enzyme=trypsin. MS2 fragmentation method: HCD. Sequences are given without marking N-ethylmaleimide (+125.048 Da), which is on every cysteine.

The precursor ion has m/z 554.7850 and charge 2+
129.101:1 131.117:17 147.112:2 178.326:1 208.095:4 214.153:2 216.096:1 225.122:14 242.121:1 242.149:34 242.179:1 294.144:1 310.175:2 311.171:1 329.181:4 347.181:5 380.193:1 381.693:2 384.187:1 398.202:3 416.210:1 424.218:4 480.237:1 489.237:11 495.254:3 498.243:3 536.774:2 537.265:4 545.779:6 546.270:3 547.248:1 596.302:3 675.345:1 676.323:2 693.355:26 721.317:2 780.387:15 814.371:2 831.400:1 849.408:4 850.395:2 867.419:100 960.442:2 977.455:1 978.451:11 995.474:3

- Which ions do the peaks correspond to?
  y1 147.112, y2 310.175, y3 424.218, y4 495.254, y5 596.302, y6 693.355, y6^2+ 347.181, y7 780.387, y8 867.419, y9 995.474, y9^2+ 498.243, b2 242.149, b3 329.181, b4 416.210, y1-H2O 129.101, y6-H2O 675.345, y6-NH3 676.323, y7-H2O^2+ 381.693, y8-H2O 849.408, y8-NH3 850.395, y9-H2O 977.455, y9-NH3 978.451, y9-H2O^2+ 489.237, b2-NH3 225.122, b3-H2O 311.171, b4-H2O 398.202, a2 214.153, precursor-H2O^2+ 545.779, precursor-NH3^2+ 546.270, internal-QS 216.096, internal-PTAN 384.187, internal-PTANY 547.248

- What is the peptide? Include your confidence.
  1. LQSSPTANYK [0.99]

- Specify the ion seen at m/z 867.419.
  Ion: y8. m/z: 867.419. Corresponds to the last 8 residues (SSPTANYK), charge 1+.